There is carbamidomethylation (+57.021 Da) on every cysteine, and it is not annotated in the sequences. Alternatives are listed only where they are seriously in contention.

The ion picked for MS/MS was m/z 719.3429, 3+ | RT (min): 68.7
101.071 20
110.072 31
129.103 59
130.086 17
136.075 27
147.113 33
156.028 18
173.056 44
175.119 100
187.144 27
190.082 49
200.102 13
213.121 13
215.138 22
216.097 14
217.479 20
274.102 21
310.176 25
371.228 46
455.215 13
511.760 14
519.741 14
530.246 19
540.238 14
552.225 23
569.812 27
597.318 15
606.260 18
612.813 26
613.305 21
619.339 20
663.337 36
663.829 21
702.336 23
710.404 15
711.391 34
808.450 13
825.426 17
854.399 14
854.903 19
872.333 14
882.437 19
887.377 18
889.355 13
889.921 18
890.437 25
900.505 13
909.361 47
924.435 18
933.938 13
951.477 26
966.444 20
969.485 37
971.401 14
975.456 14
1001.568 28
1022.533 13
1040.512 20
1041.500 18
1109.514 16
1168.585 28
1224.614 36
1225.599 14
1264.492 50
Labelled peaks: 101.071 Q immonium, 110.072 H immonium, 173.056 y_2-NH3, 190.082 y_2, 216.097 int GSA, 274.102 y_3-NH3, 371.228 b_3, 511.760 b_10-H2O^2, 597.318 b_5, 710.404 b_6, 825.426 b_7, 854.399 b_16^2, 854.903 b_16^2+i, 872.333 y_9-NH3, 882.437 b_8, 889.355 y_9, 889.921 b_17^2, 924.435 b_18-H2O^2, 951.477 b_9-H2O, 969.485 b_9, 971.401 y_10-NH3, 975.456 b_19-NH3^2, 1040.512 b_10, 1168.585 b_11
Best candidate: KIEPELDGSAQVTSHDASTNG (confidence 99%)
Elemental formula: C88H142N26O37; Monoisotopic mass: 2155.0029 Da; Intensity explained: 35%; Observed mass: 2155.007 Da; Cleavage: one end was not made by the enzyme; Order taken from the database: K1-E3, P4-E5, T13-D16, S18-T19, N20-G21

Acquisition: Biological source: Homo sapiens. Sample conditions: material: brain tissue; clinical group: idiopathic Parkinson's disease. Peptides were generated by digestion with trypsin. The mass spectrometer used was Q Exactive HF, with HCD as the fragmentation method.